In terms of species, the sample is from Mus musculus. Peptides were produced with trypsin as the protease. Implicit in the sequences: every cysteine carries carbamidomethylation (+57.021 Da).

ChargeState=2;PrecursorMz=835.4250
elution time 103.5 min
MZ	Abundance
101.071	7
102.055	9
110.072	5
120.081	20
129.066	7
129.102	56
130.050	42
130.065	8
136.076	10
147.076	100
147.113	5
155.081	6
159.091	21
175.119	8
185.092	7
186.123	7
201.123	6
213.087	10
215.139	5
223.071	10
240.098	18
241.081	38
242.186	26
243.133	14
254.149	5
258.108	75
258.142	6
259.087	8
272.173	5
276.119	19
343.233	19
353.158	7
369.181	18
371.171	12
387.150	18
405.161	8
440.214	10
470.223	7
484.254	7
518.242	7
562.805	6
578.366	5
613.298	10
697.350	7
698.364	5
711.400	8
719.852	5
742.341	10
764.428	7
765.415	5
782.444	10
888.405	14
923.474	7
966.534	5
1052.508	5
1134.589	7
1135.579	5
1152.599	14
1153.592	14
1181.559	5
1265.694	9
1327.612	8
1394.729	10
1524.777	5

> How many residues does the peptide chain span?
15 residues in total.

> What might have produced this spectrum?
LKTPGVDAPSWLEEQ (confidence 0.99)

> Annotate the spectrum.
101.071 immonium Q, 102.055 immonium E, 129.066 y1-H2O, 130.050 y1-NH3, 147.076 y1, 155.081 internal PG, 159.091 immonium W, 185.092 internal PS, 215.139 internal LE-CO, 242.186 b2, 243.133 internal LE, 254.149 internal PGV, 258.108 y2-H2O, 276.119 y2, 343.233 b3, 353.158 internal PSW-H2O, 371.171 internal PSW, 387.150 y3-H2O, 405.161 y3, 440.214 internal PGVDA, 484.254 internal PSWL, 518.242 y4, 578.366 b6-H2O, 613.298 internal PSWLE, 711.400 b7, 742.341 internal PSWLEE, 764.428 b8-H2O, 765.415 b8-NH3, 782.444 b8, 888.405 y7, 966.534 b10, 1134.589 b11-H2O, 1135.579 b11-NH3, 1152.599 b11, 1265.694 b12, 1327.612 y12, 1394.729 b13

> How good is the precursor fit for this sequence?
Calculated m/z 835.4252 implies an error of -0.3 ppm.

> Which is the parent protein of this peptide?
Arfaptin-1 (Arfip1, G5E8V9), residues 359 to 373 (not unique: other genes encoding it, 1).